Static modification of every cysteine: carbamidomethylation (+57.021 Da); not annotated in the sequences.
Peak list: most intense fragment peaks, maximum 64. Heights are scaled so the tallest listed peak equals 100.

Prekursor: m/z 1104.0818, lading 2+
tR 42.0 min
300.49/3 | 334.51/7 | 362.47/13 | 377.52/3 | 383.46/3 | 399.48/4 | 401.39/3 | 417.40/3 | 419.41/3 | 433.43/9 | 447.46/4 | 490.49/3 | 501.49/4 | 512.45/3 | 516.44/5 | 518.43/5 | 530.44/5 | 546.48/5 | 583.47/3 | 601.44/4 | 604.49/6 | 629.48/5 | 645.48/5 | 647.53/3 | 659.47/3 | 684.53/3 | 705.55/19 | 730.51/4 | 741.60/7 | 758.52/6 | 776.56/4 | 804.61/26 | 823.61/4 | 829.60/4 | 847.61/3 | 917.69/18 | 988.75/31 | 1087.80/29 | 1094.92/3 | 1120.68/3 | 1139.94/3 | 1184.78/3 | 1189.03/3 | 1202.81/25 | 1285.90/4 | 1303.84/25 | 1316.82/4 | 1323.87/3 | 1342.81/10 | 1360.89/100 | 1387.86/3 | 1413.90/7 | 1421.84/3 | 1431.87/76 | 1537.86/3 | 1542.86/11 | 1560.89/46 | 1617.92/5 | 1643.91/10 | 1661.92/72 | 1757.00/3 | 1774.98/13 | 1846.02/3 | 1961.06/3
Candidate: VFDALTEAGTDVAIVTNLTTR (0.99)
Elemental formula: C96H159N25O34
Mass error: +0.4 ppm
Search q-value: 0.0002
Precursor neutral mass: 2206.149 Da
Stretches of unproven order: V1-F2, T19-R21
Explained peaks:
  377.52 y3+
  490.49 y4+
  604.49 y5+
  705.55 y6+
  804.61 y7+
  917.69 y8+
  988.75 y9+
  1087.80 y10+
  1202.81 y11+
  1303.84 y12+
  1360.89 y13+
  1431.87 y14+
  1560.89 y15+
  1661.92 y16+
  1774.98 y17+
  1846.02 y18+
  1961.06 y19+
  362.47 b3+
  433.43 b4+
  546.48 b5+
  647.53 b6+
  776.56 b7+
  847.61 b8+
  1120.68 b11+
  1184.78 y11-H2O+
  1285.90 y12-H2O+
  1342.81 y13-H2O+
  1413.90 y14-H2O+
  1542.86 y15-H2O+
  1643.91 y16-H2O+
  1757.00 y17-H2O+
  629.48 b6-H2O+
  758.52 b7-H2O+
  829.60 b8-H2O+
  518.43 a5+

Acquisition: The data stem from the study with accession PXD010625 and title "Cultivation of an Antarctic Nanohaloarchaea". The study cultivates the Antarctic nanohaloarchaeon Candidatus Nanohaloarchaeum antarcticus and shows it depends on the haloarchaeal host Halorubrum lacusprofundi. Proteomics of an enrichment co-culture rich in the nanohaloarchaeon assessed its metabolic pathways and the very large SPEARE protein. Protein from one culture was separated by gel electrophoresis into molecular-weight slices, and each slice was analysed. Sample conditions: run type: fraction series; organism: Candidatus Nanohaloarchaeum antarcticus with Halorubrum lacusprofundi (enrichment co-culture); material: cells (whole cell protein extract); extract: SDS-PAGE gel slice, in-gel trypsin digest; fraction: gel slice below 52 kDa. The digest was prepared with trypsin. Run on Orbitrap Fusion Lumos. Fragments were measured at unit resolution, so match them within 0.5 m/z.